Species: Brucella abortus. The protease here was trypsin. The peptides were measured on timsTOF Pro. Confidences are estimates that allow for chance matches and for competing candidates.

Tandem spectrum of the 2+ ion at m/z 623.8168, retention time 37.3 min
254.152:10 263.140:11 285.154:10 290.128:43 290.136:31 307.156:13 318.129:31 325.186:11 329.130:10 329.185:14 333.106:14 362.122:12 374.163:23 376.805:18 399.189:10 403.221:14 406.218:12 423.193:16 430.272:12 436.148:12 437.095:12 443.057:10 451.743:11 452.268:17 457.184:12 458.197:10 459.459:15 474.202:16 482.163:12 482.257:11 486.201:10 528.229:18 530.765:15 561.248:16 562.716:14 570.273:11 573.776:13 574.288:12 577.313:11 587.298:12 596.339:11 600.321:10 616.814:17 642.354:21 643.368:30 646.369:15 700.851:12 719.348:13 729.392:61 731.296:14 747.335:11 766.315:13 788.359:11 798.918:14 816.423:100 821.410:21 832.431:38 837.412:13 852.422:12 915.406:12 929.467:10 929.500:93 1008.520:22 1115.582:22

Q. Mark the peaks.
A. 290.136 a2; 318.129 b2; 403.221 a3; 430.272 y4; 642.354 y6; 729.392 y7; 816.423 y8; 929.500 y9; 1115.582 y10

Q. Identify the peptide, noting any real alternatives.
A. MWLSSPDIAAR (prob. 99%)

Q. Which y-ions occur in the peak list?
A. y4, y6, y7, y8, y9 and y10.

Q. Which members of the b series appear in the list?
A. b2.